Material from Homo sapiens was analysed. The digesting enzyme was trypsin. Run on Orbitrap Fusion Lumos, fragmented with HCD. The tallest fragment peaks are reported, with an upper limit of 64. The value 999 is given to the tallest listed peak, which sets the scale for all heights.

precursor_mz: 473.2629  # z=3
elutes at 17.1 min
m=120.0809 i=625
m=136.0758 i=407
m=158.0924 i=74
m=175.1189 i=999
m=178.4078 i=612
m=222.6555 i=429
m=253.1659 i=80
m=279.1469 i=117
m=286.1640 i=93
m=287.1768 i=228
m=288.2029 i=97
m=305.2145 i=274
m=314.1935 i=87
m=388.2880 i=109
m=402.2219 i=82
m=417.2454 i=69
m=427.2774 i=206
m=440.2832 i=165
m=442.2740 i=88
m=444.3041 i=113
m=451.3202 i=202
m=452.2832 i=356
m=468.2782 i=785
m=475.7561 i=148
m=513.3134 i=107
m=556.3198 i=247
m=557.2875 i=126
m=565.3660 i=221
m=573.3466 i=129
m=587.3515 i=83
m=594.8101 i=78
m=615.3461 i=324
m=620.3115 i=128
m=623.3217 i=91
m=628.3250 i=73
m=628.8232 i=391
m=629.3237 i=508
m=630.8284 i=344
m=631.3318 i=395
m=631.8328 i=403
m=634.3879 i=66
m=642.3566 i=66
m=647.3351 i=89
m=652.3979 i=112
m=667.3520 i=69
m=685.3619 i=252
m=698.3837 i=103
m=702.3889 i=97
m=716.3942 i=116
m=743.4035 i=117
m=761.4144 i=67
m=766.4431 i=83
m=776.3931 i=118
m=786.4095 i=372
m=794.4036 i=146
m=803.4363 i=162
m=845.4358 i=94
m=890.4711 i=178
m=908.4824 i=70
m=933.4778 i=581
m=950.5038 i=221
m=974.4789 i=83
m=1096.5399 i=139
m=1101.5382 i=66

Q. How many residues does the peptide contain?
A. Number of residues: 8.

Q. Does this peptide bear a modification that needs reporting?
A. Yes, the peptide bears a TMTpro tag on the N-terminus.

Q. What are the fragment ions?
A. 120.0809 (immonium F), 136.0758 (immonium Y), 158.0924 (y1-NH3), 175.1189 (y1), 222.6555 (y3++), 287.1768 (y4++), 305.2145 (intact tag), 314.1935 (y2-NH3), 402.2219 (y6++), 427.2774 (y3-NH3), 440.2832 (a1), 444.3041 (y3), 468.2782 (b1), 475.7561 (y7++), 556.3198 (y4-NH3), 573.3466 (y4), 587.3515 (a2), 615.3461 (b2), 685.3619 (y5-NH3), 698.3837 (b3-H2O), 702.3889 (y5), 716.3942 (b3), 786.4095 (y6-NH3), 803.4363 (y6), 845.4358 (b4), 933.4778 (y7-NH3), 950.5038 (y7), 974.4789 (b5)

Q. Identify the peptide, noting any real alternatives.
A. [TMTpro]-YFTEELRR, probability 0.99

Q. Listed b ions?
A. b1, b2, b3, b4 and b5.

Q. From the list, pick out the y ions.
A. y1, y3, y4, y5, y6 and y7.

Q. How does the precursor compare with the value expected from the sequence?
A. Theoretical m/z 473.2635; mass error -1.2 ppm.